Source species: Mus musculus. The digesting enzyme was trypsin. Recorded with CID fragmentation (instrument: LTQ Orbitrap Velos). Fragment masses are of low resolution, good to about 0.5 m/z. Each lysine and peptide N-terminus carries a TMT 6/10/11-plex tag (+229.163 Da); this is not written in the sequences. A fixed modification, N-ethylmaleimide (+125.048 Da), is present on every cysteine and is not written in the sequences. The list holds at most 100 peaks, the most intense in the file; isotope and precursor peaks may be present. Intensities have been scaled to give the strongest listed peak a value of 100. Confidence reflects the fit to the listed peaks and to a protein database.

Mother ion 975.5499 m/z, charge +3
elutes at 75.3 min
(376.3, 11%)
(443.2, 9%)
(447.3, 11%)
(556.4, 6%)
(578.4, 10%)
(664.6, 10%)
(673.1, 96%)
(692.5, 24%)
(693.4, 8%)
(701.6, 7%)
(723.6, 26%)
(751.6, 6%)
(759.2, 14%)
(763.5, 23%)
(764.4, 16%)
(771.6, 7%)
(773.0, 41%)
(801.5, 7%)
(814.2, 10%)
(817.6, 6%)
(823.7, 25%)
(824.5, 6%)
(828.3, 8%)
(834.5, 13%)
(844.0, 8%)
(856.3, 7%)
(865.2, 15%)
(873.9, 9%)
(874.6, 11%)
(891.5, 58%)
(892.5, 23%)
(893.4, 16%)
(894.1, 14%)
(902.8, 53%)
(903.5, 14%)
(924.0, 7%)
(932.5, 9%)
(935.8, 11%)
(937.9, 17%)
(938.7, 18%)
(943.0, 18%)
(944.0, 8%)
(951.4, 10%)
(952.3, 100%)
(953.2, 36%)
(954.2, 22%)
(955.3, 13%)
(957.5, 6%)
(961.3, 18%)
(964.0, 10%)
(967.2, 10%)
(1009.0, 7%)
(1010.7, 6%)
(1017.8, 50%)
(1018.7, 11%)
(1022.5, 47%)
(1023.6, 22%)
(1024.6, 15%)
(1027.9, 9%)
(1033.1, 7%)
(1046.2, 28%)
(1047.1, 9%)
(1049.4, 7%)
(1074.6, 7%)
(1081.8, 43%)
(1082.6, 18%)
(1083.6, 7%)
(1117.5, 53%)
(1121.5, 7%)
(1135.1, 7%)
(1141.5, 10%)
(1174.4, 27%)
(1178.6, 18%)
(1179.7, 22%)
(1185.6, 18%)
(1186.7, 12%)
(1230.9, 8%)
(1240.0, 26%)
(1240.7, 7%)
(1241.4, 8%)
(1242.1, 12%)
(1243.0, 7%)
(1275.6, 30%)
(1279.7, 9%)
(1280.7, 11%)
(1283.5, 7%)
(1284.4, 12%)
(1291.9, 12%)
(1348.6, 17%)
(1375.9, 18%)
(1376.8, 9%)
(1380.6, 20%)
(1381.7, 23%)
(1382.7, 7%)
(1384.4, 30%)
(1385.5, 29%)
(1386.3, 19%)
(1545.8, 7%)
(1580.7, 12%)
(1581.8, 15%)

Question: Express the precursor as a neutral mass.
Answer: Take the m/z, subtract 1.00728, multiply what remains by 3, and you get 2923.628 Da.

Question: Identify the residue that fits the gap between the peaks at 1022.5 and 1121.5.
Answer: Spacing 99.0 -> valine (V), residue mass 99.1.

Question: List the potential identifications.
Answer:
1) NVLTNTKDTVTTGVMGAANMAK: 99%

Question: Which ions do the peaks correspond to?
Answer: 952.3 = b14(2+); 673.1 = b8(2+); 891.5 = y7; 1117.5 = b18(2+); 902.8 = b13(2+); 1017.8 = b15(2+); 1022.5 = y8; 1081.8 = b17(2+); 773.0 = b10(2+); 1275.6 = b21(2+); 1046.2 = b16(2+); 1174.4 = b19(2+); 723.6 = b9(2+); 1240.0 = b20(2+); 823.7 = b11(2+); 692.5 = y4; 892.5 = y7 iso1; 763.5 = y5; 1023.6 = y8 iso1; 1380.6 = y12; 1178.6 = y10; 1185.6 = y19(2+); 865.2 = b12-H2O(2+); 1581.8 = y14 iso1; 834.5 = y6; 1580.7 = y14; 1242.1 = y20(2+); 447.3 = y2; 376.3 = y1; 578.4 = y3; 873.9 = b12(2+); 1279.7 = y11; 443.2 = b2; 828.3 = y20(3+); 693.4 = y4 iso1; 1230.9 = b20-H2O(2+); 1121.5 = y9; 1135.1 = y18(2+); 771.6 = b5; 556.4 = b3

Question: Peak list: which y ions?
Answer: y1, y2, y3, y4, y5, y6, y7, y8, y9, y10, y11, y12, y14, y18, y19 and y20.

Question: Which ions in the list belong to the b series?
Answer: b2, b3, b5, b8, b9, b10, b11, b12, b13, b14, b15, b16, b17, b18, b19, b20 and b21.

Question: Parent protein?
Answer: Perilipin-4 (Plin4, O88492), residues 158 to 179.